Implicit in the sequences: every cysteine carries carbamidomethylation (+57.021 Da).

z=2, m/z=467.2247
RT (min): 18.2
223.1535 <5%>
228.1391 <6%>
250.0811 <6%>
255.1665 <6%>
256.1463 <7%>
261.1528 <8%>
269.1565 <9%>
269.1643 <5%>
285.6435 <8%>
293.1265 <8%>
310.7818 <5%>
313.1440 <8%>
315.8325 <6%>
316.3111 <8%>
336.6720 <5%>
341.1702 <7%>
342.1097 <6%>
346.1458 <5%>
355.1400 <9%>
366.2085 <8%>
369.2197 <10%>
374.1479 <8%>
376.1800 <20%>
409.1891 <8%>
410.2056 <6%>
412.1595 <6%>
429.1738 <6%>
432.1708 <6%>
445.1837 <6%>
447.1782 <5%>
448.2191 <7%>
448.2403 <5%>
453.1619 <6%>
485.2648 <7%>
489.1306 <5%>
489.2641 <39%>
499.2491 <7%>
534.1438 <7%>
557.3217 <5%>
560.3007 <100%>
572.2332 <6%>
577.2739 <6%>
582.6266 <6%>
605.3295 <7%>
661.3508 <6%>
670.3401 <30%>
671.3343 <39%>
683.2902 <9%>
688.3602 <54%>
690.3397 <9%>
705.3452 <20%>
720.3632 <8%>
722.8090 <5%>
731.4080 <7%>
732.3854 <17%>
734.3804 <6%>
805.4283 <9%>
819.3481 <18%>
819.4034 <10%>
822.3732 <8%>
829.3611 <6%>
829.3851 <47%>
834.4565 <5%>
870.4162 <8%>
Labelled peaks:
y3 261.15
y4 376.18
y5 489.26
y6 560.30
y7 688.36
y8 819.40
y8++ 410.21
b3 374.15
b4 445.18
y7-H2O 670.34
y7-NH3 671.33
Proposed sequence: NMQALDGGK [confident]
Modifications: none
Formula: C37H64N12O14S
Mass error: -4.0 ppm
Intensity explained: 43%
Backbone bonds with an ion: 6 of 8
Organism: Caulobacter vibrioides
Order not fixed by the main ion series: G7-K9

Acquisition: The biological material was derived from Caulobacter vibrioides NA1000. Sample conditions: strain: NA1000; medium: PYE. Protein digestion was performed with trypsin. Instrument = timsTOF Pro.